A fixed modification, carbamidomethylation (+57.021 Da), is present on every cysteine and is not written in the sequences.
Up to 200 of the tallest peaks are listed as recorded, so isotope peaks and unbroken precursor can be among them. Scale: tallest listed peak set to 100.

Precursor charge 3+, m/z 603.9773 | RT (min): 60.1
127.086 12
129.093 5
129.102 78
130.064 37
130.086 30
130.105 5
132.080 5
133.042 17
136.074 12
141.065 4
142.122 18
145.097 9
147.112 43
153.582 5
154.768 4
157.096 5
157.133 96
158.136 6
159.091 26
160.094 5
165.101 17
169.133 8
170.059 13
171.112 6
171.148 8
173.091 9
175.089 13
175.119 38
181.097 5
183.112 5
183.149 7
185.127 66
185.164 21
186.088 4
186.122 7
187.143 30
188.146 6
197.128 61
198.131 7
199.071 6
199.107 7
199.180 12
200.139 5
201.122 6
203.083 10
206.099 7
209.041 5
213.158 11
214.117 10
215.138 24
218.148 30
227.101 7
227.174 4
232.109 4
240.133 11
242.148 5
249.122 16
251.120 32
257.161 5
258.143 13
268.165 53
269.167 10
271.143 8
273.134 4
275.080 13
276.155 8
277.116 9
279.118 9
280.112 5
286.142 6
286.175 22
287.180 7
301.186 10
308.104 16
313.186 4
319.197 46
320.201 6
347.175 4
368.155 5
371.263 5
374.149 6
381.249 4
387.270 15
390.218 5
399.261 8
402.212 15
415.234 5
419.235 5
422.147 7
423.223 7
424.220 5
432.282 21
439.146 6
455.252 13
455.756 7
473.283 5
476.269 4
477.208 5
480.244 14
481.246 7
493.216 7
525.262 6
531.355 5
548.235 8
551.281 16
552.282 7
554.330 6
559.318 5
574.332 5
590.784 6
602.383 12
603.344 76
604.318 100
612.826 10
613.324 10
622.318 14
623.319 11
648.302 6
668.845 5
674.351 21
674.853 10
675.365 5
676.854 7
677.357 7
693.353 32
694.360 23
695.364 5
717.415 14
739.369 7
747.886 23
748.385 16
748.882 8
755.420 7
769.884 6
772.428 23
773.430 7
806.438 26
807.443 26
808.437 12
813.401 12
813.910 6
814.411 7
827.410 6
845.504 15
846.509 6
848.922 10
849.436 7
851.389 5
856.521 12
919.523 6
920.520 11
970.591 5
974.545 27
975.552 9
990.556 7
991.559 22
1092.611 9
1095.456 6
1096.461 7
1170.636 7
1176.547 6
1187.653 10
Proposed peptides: {"IAMFCNVEKDAVITAK": 0.99}
Chemical formula: C79H132N20O24S2; Calculated monoisotopic mass: 1808.9165 Da; Explained intensity: 36%; Bond coverage: 13 of 15; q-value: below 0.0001; From protein: CTP synthase (pyrG, A0A0K2GFH0); Taxon: Nitrospira moscoviensis; Residues the ladder does not order: N6-V7, D10-A11
Ions assigned:
| m/z | ion |
|---|---|
| 129.102 | y1-18 |
| 130.086 | y1-17 |
| 130.105 | y1-18 13C |
| 133.042 | immonium C(cam) |
| 147.112 | y1 |
| 157.133 | a2 |
| 158.136 | a2 13C |
| 185.127 | b2 |
| 200.139 | y2-18 |
| 201.122 | y2-17 |
| 218.148 | y2 |
| 268.165 | int. ITA-18 |
| 269.167 | int. ITA-18 13C |
| 286.175 | int. ITA |
| 287.180 | int. ITA 13C |
| 301.186 | y3-18 |
| 319.197 | y3 |
| 320.201 | y3 13C |
| 374.149 | int. CNV |
| 422.147 | int. FCN |
| 432.282 | y4 |
| 439.146 | int. MFC |
| 531.355 | y5 |
| 674.351 | y12^2 |
| 674.853 | y12^2 13C |
| 717.415 | y7 |
| 739.369 | y13-17^2 |
| 747.886 | y13^2 |
| 748.385 | y13^2 13C |
| 748.882 | y13^2 13C2 |
| 813.401 | y14^2 |
| 813.910 | y14^2 13C |
| 814.411 | y14^2 13C2 |
| 845.504 | y8 |
| 846.509 | y8 13C |
| 848.922 | y15^2 |
| 974.545 | y9 |
| 975.552 | y9 13C |
| 1170.636 | y11-17 |
| 1187.653 | y11 |

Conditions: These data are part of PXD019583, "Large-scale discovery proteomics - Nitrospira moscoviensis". Species sampled: Nitrospira moscoviensis. Conditions of this sample: run type: fraction series; strain: M-1; genome: NZ_CP011801.1; material: cells; medium: NOB mineral salts medium with nitrite; setting: membrane bioreactor, steady state; extract: soluble protein fraction, high pH reversed-phase fractionated; fraction: high pH fraction 6. Enzyme used for proteolysis: trypsin. Instrument | Q Exactive.